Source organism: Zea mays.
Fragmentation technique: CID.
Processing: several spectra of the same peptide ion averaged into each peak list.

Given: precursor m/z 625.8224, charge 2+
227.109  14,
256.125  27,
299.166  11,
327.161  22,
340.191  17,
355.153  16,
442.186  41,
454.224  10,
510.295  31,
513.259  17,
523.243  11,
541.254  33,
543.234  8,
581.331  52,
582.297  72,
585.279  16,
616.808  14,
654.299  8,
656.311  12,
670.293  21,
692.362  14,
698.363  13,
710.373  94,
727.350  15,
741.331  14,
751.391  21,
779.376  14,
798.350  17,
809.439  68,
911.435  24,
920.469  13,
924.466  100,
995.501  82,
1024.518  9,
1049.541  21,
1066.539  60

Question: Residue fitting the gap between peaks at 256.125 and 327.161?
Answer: The difference is 71.036, which corresponds to alanine (A), residue mass 71.037.

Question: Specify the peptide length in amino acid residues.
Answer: It has 13 residues.

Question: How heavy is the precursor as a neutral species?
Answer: 1249.630 Da, the result of (m/z minus 1.00728) times 2.

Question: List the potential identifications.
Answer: SPAADVEAGLLAH (secure, 99%)

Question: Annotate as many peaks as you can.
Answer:
ion	m/z
y9	924.466
y7	710.373
y10	995.501
y12²⁺	582.297
y8	809.439
y11	1066.539
y6	581.331
b5	442.186
b6	541.254
y5	510.295
b3	256.125
b10	911.435
b4	327.161
b7	670.293
a6	513.259
b9	798.350
y3	340.191
internal-PAAD	355.153
b8	741.331
prec-H2O²⁺	616.808
y2	227.109
y7-H2O	692.362
b6-H2O	523.243
a4	299.166
internal-PAADV	454.224
b11	1024.518

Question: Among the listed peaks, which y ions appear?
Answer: y2, y3, y5, y6, y7, y8, y9, y10, y11 and y12.

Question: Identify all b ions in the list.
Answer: b3, b4, b5, b6, b7, b8, b9, b10 and b11.

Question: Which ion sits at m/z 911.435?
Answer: The peak at m/z 911.435 is b10: the first 10 residues (SPAADVEAGL), charge 1+.